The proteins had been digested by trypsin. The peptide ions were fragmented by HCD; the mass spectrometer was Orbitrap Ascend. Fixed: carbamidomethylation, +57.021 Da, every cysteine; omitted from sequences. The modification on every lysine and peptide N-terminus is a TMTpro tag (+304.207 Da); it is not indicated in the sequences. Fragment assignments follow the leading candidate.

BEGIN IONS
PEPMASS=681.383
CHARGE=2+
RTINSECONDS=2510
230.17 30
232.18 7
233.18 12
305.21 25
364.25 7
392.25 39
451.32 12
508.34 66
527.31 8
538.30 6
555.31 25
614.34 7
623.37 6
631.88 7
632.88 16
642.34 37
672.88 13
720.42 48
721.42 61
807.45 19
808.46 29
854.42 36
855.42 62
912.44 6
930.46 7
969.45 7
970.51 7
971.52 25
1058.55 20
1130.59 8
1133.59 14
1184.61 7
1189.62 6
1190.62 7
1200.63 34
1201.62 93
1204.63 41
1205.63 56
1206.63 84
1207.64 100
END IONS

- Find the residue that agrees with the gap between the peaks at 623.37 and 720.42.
  Delta = 97.05; match: proline (P) (residue mass 97.05).

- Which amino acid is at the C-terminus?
  Lysine (K).

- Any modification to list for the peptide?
  No, nothing to report.

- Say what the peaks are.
  508.34 → y2
720.42 → y4
392.25 → b1
642.34 → b3
854.42 → b5
555.31 → b2
305.21 → cleaved tag
807.45 → y5
451.32 → y1
527.31 → a2
614.34 → a3
970.51 → y6
364.25 → a1
623.37 → y3

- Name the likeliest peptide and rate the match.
    SYSPDGK | 99%

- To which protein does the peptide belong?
  Matrin-3 (MATR3, P43243), residues 596 to 602.